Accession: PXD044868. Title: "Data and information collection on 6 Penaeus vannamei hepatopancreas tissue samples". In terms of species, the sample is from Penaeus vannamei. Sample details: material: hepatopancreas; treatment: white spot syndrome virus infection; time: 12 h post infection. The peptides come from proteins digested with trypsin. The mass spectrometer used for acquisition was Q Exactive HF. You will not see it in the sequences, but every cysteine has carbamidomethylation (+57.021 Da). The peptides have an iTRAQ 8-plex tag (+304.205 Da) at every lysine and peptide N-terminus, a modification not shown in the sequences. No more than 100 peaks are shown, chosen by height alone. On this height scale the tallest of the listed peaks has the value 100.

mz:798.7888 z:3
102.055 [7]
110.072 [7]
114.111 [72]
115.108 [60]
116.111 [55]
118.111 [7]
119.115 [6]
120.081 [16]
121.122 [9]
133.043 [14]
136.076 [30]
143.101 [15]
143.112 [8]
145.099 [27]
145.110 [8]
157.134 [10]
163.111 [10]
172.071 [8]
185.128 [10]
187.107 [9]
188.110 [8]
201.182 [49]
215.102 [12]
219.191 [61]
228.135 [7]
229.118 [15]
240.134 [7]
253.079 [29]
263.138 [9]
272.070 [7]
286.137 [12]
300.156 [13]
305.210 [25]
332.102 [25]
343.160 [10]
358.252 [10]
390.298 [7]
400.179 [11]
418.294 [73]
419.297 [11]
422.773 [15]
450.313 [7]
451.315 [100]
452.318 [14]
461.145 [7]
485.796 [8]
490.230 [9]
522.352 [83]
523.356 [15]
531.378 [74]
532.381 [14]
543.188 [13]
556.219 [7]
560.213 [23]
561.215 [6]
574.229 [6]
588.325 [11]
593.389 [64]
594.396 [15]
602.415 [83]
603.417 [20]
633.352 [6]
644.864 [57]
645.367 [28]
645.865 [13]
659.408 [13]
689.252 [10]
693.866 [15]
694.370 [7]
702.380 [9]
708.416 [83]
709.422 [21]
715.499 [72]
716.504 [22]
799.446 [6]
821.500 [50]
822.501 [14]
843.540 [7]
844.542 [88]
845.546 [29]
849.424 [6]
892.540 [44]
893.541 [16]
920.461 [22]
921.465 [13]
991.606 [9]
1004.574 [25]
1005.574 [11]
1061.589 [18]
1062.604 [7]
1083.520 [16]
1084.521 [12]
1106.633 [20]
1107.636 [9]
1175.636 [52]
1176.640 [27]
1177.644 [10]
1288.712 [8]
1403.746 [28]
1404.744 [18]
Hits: {"LLALECGNIDVALDAAK": "secure"}
PTMs: only the fixed ones; Calculated mass: 2393.3450 Da; Bonds covered: 16 of 16; From protein: Coatomer subunit alpha (C7M84_017565, A0A3R7NR42)
What each peak is:
451.315: y1
522.352: y2
593.389: y3
708.416: y4
821.500: y5
892.540: y6
991.606: y7
1106.633: y8
418.294: b1
531.378: b2
602.415: b3
715.499: b4
844.542: b5
1004.574: b6
1061.589: b7
1175.636: b8
1288.712: b9
1403.746: b10
390.298: a1
157.134: internal LA-28
172.071: internal GN
185.128: internal LA
187.107: internal DV-28
215.102: internal DV
228.135: internal NI
229.118: internal ID
286.137: internal DVA
300.156: internal ALD
332.102: internal CGN
343.160: internal NID
400.179: internal GNID
461.145: internal ECGN
102.055: imm(E)
133.043: imm(C(cam))
305.210: intact tag
114.111: reporter
115.108: reporter
116.111: reporter
118.111: reporter
119.115: reporter
121.122: reporter
419.297: b1 13C
452.318: y1 13C
523.356: y2 13C
532.381: b2 13C
594.396: y3 13C
603.417: b3 13C
709.422: y4 13C
716.504: b4 13C
822.501: y5 13C
845.546: b5 13C
893.541: y6 13C
1005.574: b6 13C
1107.636: y8 13C
1176.640: b8 13C
1177.644: b8 13C2
1404.744: b10 13C